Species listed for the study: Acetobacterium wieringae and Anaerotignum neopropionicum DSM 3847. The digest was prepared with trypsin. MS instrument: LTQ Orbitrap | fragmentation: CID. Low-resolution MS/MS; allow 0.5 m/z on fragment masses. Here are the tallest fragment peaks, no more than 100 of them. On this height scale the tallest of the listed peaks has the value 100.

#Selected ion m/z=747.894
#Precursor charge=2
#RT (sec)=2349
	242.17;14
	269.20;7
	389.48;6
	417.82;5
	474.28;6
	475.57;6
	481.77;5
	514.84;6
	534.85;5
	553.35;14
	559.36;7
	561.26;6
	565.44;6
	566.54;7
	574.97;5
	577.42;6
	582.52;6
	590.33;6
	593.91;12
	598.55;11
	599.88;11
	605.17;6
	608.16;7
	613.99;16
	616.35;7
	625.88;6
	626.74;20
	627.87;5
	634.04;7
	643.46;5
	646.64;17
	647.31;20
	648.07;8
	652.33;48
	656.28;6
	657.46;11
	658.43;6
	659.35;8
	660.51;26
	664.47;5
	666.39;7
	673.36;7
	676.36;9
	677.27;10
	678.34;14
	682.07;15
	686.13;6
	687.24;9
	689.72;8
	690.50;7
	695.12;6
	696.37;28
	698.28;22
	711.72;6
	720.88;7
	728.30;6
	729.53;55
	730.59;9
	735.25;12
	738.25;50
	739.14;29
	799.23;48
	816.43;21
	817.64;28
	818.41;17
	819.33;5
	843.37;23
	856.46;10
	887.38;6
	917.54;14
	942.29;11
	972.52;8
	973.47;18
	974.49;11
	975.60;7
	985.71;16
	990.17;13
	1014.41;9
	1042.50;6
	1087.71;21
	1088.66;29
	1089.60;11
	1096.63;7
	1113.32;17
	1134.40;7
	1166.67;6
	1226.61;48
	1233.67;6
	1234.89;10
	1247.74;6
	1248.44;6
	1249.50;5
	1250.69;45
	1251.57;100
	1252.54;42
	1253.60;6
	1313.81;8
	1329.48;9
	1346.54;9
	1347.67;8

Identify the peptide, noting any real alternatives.
VPKDIVFGEGALSY (prob. 0.99)

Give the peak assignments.
269.20 [y2+], 553.35 [b5+], 613.99 [b12++], 652.33 [b6+], 657.46 [b13++], 678.34 [y7-H2O+], 696.37 [y7+], 698.28 [y13++], 799.23 [b7+], 843.37 [y8+], 856.46 [b8+], 942.29 [y9+], 1042.50 [b10+], 1096.63 [b11-NH3+], 1226.61 [b12+], 1313.81 [b13+]